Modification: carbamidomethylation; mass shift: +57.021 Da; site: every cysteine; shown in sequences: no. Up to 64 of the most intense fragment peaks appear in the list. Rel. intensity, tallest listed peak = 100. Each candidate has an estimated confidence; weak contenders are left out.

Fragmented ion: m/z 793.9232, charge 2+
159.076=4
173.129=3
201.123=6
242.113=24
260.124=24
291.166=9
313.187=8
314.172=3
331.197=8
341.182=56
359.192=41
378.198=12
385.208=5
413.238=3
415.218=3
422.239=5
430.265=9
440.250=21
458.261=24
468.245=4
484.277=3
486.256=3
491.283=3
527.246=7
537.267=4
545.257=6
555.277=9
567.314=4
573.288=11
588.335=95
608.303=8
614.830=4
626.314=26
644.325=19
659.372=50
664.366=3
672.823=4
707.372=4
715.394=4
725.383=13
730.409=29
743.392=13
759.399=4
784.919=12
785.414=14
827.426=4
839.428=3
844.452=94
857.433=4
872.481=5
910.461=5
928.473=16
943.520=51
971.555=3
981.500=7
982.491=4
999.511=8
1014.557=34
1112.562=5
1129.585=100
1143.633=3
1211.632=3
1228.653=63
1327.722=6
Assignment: SATVVDAVNAAPLSGSK, probability 99%
Modifications: none
Calculated monoisotopic mass: 1585.8312 Da
Order not fixed by the main ion series: S1-A2, G15-K17
What each peak is:
159.076=4 (b2)
173.129=3 (internal TV-CO)
201.123=6 (internal TV)
242.113=24 (b3-H2O)
260.124=24 (b3)
291.166=9 (y3)
313.187=8 (unassigned)
314.172=3 (internal VVD)
331.197=8 (a4)
341.182=56 (b4-H2O)
359.192=41 (b4)
378.198=12 (y4)
385.208=5 (internal VVDA)
413.238=3 (unassigned)
415.218=3 (internal TVVD)
422.239=5 (unassigned)
430.265=9 (a5)
440.250=21 (b5-H2O)
458.261=24 (b5)
468.245=4 (unassigned)
484.277=3 (unassigned)
486.256=3 (unassigned)
491.283=3 (y5)
527.246=7 (unassigned)
537.267=4 (unassigned)
545.257=6 (unassigned)
555.277=9 (b6-H2O)
567.314=4 (unassigned)
573.288=11 (b6)
588.335=95 (y6)
608.303=8 (unassigned)
614.830=4 (y13++)
626.314=26 (b7-H2O)
644.325=19 (b7)
659.372=50 (y7)
664.366=3 (y14++)
672.823=4 (unassigned)
707.372=4 (unassigned)
715.394=4 (a8)
725.383=13 (b8-H2O)
730.409=29 (y8)
743.392=13 (b8)
759.399=4 (unassigned)
784.919=12 (precursor-H2O++)
785.414=14 (precursor-NH3++)
827.426=4 (y9-NH3)
839.428=3 (b9-H2O)
844.452=94 (y9)
857.433=4 (b9)
872.481=5 (unassigned)
910.461=5 (b10-H2O)
928.473=16 (b10)
943.520=51 (y10)
971.555=3 (unassigned)
981.500=7 (b11-H2O)
982.491=4 (b11-NH3)
999.511=8 (b11)
1014.557=34 (y11)
1112.562=5 (y12-NH3)
1129.585=100 (y12)
1143.633=3 (unassigned)
1211.632=3 (y13-NH3)
1228.653=63 (y13)
1327.722=6 (y14)

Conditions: Sample conditions: run type: standard. Ions fragmented via HCD. The peptides are synthetic standards.